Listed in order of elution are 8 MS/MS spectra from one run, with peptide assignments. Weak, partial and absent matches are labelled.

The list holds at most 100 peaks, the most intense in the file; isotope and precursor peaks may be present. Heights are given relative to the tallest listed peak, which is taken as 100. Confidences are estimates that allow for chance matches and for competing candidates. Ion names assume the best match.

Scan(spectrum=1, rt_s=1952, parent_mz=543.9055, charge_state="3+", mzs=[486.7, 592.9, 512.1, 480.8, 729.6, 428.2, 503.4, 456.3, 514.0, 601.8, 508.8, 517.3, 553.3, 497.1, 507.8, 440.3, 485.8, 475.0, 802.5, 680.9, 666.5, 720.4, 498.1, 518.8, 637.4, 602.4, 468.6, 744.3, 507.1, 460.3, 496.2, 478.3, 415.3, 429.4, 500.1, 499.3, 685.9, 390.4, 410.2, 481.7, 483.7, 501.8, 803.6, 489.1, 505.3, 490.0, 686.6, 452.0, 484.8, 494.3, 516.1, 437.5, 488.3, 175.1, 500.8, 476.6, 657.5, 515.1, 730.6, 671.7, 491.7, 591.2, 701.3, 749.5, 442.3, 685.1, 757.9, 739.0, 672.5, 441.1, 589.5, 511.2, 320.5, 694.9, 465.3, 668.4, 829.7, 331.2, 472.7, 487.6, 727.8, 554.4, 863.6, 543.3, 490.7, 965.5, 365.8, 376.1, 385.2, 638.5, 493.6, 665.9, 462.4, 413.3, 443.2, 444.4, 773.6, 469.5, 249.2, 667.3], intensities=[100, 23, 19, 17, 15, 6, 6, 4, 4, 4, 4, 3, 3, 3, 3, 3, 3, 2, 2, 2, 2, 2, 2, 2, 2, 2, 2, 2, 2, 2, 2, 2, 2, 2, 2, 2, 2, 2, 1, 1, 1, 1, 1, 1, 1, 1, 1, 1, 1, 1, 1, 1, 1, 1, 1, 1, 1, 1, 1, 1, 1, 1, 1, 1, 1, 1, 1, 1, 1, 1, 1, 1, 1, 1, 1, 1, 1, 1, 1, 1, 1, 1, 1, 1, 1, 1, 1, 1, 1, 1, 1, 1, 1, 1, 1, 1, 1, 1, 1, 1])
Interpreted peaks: no ion series assigned
Proposed peptides: no reliable match

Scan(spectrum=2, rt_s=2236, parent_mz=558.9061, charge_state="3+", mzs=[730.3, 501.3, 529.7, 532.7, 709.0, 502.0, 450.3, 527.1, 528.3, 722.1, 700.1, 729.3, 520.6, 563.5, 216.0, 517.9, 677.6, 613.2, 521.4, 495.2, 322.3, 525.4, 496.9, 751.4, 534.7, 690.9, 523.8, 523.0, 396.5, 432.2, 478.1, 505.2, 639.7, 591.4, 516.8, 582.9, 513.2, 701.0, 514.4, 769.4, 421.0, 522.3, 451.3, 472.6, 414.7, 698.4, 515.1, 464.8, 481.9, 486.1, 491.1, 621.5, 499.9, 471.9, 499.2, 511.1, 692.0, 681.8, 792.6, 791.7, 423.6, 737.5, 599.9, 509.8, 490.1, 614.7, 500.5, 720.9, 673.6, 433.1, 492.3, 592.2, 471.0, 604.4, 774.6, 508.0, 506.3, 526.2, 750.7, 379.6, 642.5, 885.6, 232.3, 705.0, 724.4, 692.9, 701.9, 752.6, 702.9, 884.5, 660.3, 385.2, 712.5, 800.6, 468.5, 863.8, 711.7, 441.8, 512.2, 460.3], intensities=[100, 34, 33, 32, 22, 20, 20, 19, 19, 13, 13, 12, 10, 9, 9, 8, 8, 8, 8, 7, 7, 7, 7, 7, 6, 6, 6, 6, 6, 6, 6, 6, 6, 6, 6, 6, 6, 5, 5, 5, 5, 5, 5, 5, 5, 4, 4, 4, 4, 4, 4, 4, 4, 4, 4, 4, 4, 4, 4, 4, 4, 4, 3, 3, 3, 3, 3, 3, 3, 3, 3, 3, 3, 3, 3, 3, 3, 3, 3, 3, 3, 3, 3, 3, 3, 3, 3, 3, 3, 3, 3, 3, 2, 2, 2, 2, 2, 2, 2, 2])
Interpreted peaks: 216.0 b2+, 322.3 y2+, 450.3 y3+, 451.3 y3+ isotope, 517.9 y9++, 563.5 y4+, 613.2 b13++ or a7+, 677.6 y5+ or b14++, 730.3 y14++
Proposed peptides:
#1 SQGGGDDTAANNIQFR plus an aluminium ion in place of three protons (+23.958 Da), site not determined: 90%

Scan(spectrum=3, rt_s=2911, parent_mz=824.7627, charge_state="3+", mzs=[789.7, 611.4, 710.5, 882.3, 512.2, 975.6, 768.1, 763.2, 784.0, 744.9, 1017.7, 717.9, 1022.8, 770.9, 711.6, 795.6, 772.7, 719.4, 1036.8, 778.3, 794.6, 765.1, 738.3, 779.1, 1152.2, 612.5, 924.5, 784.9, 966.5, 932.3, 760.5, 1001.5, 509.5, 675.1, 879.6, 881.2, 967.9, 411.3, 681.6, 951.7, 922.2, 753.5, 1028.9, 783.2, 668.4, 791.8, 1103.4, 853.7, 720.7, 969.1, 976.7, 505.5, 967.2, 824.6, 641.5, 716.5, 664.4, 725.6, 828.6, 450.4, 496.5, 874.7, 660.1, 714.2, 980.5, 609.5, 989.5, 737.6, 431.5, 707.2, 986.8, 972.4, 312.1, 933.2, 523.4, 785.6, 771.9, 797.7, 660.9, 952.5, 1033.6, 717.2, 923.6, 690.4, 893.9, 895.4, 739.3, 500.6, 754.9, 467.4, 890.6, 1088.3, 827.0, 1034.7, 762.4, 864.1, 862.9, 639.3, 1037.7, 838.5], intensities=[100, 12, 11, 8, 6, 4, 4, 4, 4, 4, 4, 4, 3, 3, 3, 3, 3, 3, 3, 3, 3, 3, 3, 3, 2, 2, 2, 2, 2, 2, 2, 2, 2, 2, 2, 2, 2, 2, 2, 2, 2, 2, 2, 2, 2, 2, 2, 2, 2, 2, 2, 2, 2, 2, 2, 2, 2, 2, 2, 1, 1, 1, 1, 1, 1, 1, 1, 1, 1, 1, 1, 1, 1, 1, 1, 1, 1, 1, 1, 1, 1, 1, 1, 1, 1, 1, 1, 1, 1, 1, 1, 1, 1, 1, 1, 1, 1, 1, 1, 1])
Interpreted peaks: 611.4 y5+, 612.5 y5+ isotope, 710.5 y6+, 711.6 y6+ isotope, 975.6 y17++
Proposed peptides:
#1 AVAGSHP(ox)VAVQC(cam)QEAQLVVTVHR: 55%
#2 something else: 45%

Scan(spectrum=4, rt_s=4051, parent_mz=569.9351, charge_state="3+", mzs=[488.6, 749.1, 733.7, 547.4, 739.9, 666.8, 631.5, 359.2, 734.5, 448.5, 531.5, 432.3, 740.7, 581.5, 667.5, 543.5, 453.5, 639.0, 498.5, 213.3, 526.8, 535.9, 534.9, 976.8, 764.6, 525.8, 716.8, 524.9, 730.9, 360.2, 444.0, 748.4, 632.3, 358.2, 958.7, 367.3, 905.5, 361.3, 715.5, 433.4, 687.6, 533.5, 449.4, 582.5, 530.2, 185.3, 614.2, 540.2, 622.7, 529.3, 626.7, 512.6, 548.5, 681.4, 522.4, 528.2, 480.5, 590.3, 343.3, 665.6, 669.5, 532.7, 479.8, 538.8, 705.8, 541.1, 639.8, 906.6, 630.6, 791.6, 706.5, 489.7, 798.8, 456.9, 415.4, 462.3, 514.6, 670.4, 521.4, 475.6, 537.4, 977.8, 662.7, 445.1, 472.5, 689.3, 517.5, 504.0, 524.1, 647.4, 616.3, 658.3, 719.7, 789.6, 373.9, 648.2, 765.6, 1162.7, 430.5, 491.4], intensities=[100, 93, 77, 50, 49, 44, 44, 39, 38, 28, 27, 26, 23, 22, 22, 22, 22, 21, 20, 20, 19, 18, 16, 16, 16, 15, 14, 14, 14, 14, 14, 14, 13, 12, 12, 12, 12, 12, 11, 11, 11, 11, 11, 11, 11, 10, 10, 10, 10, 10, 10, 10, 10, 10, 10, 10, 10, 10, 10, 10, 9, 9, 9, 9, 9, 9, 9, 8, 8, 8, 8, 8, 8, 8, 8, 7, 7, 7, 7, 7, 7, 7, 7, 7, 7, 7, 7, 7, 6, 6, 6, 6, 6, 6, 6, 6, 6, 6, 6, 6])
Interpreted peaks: 185.3 a2+, 213.3 b2+, 359.2 y2-H2O+, 360.2 y2-H2O+ isotope, 415.4 b4+, 448.5 y3+, 449.4 y3+ isotope, 472.5 b5+, 488.6 b10++, 533.5 y8++, 547.4 y4+, 548.5 y4+ isotope, 581.5 b11++, 647.4 y11++, 666.8 b13++, 715.5 y5-H2O+, 733.7 y5+, 734.5 y5+ isotope, 748.4 y13++
Proposed peptides:
#1 IVSDGNGM(ox)NAWVAW(ox)R: 65%
#2 something else: 35%

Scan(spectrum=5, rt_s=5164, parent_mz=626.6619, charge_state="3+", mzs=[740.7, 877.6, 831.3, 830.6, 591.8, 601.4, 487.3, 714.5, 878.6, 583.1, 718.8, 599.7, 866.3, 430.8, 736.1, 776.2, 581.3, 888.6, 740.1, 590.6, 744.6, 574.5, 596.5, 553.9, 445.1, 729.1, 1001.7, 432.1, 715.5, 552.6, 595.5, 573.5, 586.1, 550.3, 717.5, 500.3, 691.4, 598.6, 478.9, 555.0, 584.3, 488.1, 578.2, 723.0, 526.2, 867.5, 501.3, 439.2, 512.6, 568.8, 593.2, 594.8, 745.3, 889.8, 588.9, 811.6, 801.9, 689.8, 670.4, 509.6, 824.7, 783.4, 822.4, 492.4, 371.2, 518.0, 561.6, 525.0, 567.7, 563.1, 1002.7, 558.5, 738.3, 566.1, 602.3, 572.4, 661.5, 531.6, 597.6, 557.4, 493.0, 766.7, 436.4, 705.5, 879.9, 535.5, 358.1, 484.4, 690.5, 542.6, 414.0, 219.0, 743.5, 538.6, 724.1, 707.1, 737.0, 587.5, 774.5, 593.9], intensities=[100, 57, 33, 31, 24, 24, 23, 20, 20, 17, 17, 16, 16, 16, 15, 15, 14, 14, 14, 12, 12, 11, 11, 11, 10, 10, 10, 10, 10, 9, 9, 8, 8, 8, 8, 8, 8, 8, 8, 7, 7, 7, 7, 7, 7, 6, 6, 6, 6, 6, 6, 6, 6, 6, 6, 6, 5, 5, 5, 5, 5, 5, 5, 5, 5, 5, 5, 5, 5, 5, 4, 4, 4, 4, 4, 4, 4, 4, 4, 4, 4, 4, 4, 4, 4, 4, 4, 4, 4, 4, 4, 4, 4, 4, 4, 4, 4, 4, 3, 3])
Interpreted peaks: 445.1 b8++, 500.3 y4+, 552.6 y9++, 583.1 b10++, 601.4 y5+, 602.3 y5+ isotope, 661.5 b6+, 714.5 y6+, 715.5 y6+ isotope, 744.6 y12++, 830.6 y14++, 866.3 y15++, 877.6 y7+, 878.6 y7+ isotope, 888.6 b8+, 1001.7 b9+, 1002.7 b9+ isotope
Proposed peptides:
#1 FAGDNRNLIYITCHLK: 99%

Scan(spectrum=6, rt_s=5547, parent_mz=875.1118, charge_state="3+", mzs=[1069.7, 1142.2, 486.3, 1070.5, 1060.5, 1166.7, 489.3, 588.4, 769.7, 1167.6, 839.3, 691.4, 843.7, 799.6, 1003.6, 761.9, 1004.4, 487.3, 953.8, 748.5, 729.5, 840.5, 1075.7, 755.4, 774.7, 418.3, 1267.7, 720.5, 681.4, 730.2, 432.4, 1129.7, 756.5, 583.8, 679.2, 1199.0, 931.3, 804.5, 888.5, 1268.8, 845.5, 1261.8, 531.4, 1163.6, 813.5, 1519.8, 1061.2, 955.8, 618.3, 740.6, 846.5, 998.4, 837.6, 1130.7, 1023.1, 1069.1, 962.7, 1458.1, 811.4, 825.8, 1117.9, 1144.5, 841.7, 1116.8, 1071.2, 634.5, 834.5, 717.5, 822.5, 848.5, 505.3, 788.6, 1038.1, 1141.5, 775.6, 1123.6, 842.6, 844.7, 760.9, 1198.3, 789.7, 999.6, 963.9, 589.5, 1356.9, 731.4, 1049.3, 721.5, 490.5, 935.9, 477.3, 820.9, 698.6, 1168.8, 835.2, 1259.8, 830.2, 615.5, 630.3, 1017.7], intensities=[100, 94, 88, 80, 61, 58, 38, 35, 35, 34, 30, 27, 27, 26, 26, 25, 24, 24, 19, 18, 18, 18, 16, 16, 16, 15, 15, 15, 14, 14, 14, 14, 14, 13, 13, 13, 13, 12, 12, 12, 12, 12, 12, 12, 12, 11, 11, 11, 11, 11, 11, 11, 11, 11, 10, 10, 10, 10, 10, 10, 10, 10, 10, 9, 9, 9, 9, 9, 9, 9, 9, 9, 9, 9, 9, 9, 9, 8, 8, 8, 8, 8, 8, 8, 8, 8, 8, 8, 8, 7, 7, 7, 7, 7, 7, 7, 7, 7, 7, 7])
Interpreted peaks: 477.3 a4+, 486.3 y4+, 487.3 y4+ isotope, 505.3 b4+, 583.8 y11++, 618.3 b5+, 634.5 y12++, 679.2 b11++, 681.4 y6-NH3+, 698.6 y6+, 729.5 b12++, 755.4 y7+, 804.5 y15++ or b14-H2O++, 813.5 b14++, 963.9 b17++, 998.4 y9+, 1060.5 y19++, 1069.7 y10+ or b19++, 1129.7 b9+, 1130.7 b9+ isotope, 1166.7 y11+, 1167.6 y11+ isotope, 1198.3 y21++, 1267.7 y12+, 1268.8 y12+ isotope, 1356.9 b11+, 1458.1 b12+
Proposed peptides:
#1 N(deam)LIYITC(cam)HLKVTPADQGPDPQNK: 85%
#2 something else: 15%

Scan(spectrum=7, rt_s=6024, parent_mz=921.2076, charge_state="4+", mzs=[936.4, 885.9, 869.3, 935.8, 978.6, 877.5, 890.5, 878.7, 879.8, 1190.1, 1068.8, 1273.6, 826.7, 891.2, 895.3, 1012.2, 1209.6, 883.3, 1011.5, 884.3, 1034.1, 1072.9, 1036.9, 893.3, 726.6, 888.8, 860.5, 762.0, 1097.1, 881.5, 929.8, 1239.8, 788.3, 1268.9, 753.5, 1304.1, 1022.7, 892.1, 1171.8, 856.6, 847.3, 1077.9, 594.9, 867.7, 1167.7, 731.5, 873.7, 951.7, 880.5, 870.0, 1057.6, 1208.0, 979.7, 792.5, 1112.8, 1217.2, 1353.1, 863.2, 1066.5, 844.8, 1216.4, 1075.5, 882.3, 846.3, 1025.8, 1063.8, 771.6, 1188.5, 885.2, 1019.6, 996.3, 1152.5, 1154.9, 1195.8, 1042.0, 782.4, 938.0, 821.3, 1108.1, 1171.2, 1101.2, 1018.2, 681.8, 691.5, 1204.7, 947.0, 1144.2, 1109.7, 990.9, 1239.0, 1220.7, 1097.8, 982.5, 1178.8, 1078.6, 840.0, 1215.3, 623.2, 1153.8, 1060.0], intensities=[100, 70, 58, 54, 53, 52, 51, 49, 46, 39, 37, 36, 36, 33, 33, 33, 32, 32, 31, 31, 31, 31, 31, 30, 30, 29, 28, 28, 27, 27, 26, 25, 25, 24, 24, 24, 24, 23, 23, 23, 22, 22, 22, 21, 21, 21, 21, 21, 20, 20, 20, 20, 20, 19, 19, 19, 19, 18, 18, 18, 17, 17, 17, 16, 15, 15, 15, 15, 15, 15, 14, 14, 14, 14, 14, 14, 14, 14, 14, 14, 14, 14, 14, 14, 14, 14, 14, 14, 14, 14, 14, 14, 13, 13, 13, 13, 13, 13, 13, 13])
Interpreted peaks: no ion series assigned
Proposed peptides: unknown

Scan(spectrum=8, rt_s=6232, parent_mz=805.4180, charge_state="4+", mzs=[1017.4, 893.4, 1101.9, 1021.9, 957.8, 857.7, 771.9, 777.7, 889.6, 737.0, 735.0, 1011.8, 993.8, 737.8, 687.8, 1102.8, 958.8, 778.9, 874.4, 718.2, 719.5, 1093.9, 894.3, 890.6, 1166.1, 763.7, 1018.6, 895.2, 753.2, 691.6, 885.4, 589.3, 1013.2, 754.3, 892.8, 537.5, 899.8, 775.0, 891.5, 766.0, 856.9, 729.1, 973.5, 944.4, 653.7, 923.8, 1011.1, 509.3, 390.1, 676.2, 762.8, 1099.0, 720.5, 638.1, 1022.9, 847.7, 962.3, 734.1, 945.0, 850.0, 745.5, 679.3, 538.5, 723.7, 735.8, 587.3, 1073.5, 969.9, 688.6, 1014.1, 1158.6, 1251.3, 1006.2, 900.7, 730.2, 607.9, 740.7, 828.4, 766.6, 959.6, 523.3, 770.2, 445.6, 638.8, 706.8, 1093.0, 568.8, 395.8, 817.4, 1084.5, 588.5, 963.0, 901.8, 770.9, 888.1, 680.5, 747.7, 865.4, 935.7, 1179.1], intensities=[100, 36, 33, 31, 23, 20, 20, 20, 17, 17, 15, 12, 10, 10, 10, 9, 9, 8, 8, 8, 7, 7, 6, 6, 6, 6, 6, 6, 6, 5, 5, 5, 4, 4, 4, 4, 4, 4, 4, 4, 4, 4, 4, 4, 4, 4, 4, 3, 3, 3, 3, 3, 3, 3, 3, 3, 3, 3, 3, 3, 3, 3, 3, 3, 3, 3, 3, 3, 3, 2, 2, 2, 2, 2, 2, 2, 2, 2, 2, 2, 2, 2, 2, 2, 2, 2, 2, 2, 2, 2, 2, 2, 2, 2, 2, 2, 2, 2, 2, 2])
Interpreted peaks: 523.3 b6+, 687.8 y12++, 719.5 b8+, 720.5 b8+ isotope, 735.0 y19+++, 737.0 y13++, 777.7 y20+++, 857.7 y15++, 889.6 b10+, 890.6 b10+ isotope, 893.4 y16++, 957.8 y17++, 1021.9 y18++, 1101.9 y19++
Proposed peptides:
#1 AVAGSHPVAVQC(cam)QEAQLVVTVH(ox)RDLFGTGR: 80%
#2 something else: 20%

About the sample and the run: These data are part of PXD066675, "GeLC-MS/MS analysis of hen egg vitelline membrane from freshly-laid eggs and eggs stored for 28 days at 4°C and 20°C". Organism(s): Gallus gallus. The study asks how the proteome of the hen egg vitelline membrane changes during 28 days of egg storage at 4 °C and at 20 °C. Membranes from freshly laid eggs and from stored eggs were pooled (six pools of four eggs per condition) and analysed by label-free GeLC-MS/MS in technical triplicate. Conditions of this sample: strain: Lohmann Tradition laying hens; material: egg vitelline membrane; time: 28 days storage; treatment: storage at 20 °C. Digested with trypsin. Instrument | LTQ Orbitrap Velos. Expect fragment mass errors of up to 0.5 m/z.